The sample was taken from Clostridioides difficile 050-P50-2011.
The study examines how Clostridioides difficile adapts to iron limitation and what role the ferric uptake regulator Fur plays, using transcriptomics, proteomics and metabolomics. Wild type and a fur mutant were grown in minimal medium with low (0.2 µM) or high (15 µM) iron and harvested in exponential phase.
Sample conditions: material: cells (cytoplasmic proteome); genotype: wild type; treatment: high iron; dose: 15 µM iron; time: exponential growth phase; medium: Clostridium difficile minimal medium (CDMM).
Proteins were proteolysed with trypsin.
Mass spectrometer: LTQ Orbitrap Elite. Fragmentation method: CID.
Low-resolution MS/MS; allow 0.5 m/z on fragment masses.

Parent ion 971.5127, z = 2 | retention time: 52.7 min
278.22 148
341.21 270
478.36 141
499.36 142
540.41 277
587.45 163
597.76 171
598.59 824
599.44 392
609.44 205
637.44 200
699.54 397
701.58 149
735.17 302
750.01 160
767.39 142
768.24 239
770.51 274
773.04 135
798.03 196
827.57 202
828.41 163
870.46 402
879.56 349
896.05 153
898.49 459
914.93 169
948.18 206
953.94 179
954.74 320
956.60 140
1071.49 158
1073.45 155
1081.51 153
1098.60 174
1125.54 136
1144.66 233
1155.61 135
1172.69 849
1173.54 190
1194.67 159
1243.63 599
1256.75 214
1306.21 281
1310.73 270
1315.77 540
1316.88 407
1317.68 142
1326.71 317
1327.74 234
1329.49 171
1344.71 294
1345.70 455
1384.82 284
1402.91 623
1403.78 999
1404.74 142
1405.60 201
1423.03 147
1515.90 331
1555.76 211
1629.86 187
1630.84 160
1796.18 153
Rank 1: IAQNLSE[+14.0157]TDEQTPLQIK
Chance of being right: 0.90
Competing matches: -
Mods: methylation on E7
Chemical formula: C83H140N22O31
Share of listed intensity explained: 48%
Precursor neutral mass: 1941.011 Da
Peak assignments: y10 at 1172.69, y5 at 598.59, y12 at 1402.91, b11 at 1243.63, y11 at 1315.77, y11 13C at 1316.88, y6 at 699.54, y5 13C at 599.44, y15++ at 879.56, y13 at 1515.90, b12-H2O at 1326.71, b12 at 1344.71, y12-H2O at 1384.82, b5 at 540.41, b7 at 770.51, b12-H2O 13C at 1327.74, b6-H2O at 609.44, y7 at 827.57, y10 13C at 1173.54, y14 at 1629.86, b10-NH3 at 1098.60, y14 13C at 1630.84, y8 at 956.60, y10-NH3 at 1155.61